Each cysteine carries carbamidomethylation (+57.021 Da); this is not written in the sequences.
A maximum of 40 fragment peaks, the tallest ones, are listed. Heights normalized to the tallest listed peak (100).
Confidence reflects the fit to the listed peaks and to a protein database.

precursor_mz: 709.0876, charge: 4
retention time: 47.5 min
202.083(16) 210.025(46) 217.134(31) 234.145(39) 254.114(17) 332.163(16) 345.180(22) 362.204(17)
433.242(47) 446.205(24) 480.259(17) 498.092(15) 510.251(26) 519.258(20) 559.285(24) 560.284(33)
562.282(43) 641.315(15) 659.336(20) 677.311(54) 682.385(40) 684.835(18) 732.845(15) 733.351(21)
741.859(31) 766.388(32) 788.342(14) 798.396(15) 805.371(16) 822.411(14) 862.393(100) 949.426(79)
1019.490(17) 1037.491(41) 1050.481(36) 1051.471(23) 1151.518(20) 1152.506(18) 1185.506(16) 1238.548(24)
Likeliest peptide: DKHVTGAGPSSPFSNLSTTSGQDEAQSK (firm)
Mods: none | Elemental formula: C117H185N35O47 | Error: +1.8 ppm | Intensity explained: 76% | Source protein: UDP-galactose transporter family protein (BN1205_057930, B9QJ78) | Location: 20-47 | Organism: Toxoplasma gondii
Interpreted peaks:
862.393 y8
949.426 y9
677.311 y6
433.242 y4
562.282 y5
1037.491 b11
234.145 y2
1050.481 y10
766.388 b8
741.859 b15^2
510.251 b11-H2O^2
559.285 int PFSNL
446.205 int PFSN
1238.548 y12
345.180 y3-NH3
733.351 y14^2
1151.518 y11
519.258 b11^2
684.835 b14^2
1019.490 b11-H2O
362.204 y3
480.259 b4
805.371 y7
332.163 int SPF
202.083 int SN
641.315 b13^2
798.396 b16^2
732.845 b15-H2O^2
788.342 y7-NH3

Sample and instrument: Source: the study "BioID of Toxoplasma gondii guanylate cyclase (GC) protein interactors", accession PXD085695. The sample was taken from Toxoplasma gondii RH. For digestion, trypsin was used. The mass spectrometer used for acquisition was Q Exactive.